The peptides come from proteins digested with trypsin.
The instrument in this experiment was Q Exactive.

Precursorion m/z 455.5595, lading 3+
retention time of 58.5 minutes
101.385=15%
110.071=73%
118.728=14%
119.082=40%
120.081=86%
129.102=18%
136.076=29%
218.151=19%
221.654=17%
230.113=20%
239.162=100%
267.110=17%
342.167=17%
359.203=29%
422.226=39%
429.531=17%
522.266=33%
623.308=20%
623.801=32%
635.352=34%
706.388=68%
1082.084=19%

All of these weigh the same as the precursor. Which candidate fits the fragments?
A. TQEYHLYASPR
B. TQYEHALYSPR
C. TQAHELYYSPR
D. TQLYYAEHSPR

TQYEHALYSPR (B). Count the b and y ions that match: 4 for A, 6 for B, 3 for C and 2 for D.

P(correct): 99%
Ions assigned: immonium H = 110.07 | immonium Y = 136.08 | b2 = 230.11 | internal EH = 267.11 | y3 = 359.20 | y7^2+ = 422.23 | y4 = 522.27 | y10-H2O^2+ = 623.31 | y10-NH3^2+ = 623.80 | y5 = 635.35 | y6 = 706.39